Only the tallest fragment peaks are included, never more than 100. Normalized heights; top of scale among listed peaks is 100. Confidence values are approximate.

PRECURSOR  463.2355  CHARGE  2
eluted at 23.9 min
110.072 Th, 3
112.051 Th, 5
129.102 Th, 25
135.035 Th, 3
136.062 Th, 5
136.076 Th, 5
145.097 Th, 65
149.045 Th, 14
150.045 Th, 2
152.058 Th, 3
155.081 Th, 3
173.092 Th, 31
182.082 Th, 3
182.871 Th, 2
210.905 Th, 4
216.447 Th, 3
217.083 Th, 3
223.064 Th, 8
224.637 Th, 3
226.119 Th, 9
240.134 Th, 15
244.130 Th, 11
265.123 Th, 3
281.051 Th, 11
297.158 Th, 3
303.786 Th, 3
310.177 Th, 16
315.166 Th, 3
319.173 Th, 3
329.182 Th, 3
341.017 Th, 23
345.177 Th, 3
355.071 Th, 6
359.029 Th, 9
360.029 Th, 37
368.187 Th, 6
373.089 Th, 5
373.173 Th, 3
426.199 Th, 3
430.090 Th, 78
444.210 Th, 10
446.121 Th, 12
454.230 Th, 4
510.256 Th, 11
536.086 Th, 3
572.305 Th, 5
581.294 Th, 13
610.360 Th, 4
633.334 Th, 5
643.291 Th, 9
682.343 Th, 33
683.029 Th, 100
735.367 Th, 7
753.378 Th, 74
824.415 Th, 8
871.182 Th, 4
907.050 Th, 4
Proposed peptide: TAATAAEKY
ID confidence: confident, 99%
Mods: none
Molecular formula: C40H64N10O15
Bonds covered: 7 of 8
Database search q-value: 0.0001
From protein: Methyl-CpG-binding protein 2 (MECP2, P51608)
Observed mass: 924.456 Da
What each peak is:
182.08	y_1
310.18	y_2
510.26	y_4
581.29	y_5
682.34	y_6
753.38	y_7
824.42	y_8
173.09	b_2
244.13	b_3
345.18	b_4
735.37	y_7-H2O
368.19	y_7-H2O 2+
155.08	b_2-H2O
226.12	b_3-H2O
145.10	a_2
454.23	p-H2O 2+
315.17	internal-AATA
329.18	internal-AEK
373.17	internal-TAAE
136.08	immonium Y

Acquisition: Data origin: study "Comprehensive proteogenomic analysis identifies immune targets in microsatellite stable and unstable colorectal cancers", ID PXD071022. Sample species: Homo sapiens. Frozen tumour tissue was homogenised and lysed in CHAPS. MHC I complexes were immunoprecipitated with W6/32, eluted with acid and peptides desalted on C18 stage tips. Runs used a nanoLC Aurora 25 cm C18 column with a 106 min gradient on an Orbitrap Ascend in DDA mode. Sample conditions: material: primary tumor tissue (sigmoid colon); clinical group: colon adenocarcinoma; extract: HLA class I peptides (W6/32 immunoprecipitation). Keep in mind that nobody digested this sample with a protease before measuring it. The mass spectrometer used for acquisition was Orbitrap Ascend.